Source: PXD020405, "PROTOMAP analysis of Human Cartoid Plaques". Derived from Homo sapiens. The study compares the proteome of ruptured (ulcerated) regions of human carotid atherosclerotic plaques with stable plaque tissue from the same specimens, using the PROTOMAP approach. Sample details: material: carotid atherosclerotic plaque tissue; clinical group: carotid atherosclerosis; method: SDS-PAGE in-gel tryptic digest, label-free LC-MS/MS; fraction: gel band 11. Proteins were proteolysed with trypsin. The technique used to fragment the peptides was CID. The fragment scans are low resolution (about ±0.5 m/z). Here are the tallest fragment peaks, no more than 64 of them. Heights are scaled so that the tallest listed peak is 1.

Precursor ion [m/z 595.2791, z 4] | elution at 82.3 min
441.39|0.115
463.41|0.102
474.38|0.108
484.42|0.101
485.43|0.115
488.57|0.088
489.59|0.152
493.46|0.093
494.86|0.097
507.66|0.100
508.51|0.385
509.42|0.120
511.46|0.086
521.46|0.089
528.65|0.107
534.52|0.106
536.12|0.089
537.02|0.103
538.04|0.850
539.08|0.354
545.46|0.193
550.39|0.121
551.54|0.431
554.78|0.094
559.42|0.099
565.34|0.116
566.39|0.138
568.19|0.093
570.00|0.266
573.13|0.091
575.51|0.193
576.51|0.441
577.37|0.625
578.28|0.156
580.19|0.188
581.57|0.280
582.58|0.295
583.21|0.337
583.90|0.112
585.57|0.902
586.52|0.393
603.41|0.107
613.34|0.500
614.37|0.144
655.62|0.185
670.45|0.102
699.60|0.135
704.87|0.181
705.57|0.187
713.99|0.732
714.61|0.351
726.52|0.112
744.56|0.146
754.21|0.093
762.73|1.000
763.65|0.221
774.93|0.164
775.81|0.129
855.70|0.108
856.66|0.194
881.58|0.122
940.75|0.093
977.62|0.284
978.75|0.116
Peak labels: b8^2+ (485.43) | y13^3+ (551.54) | b10-H2O^2+ (576.51) | b10^2+ (585.57) | b5 (613.34) | b5 isotope (614.37) | y10^2+ (655.62) | b12^2+ (699.60) | y11^2+ (704.87) | y17^3+ (713.99) | y12^2+ (762.73) | y6 (881.58) | y15^2+ (940.75)
First choice: THMQDLKDVTNNVHYENYR picked at isotope +1
Confidence in the match: 0.35
Runners-up: THMQDLKDVTNN[Deamidated]VHYENYR, probability 0.30; THMQDLKDVTN[Deamidated]NVHYENYR, probability 0.20; anything else, probability 0.15
Protein match: Septin-7 (SEPTIN7, Q16181)
Residues: 292-310
Precursor neutral mass: 2377.087 Da (M+1 peak)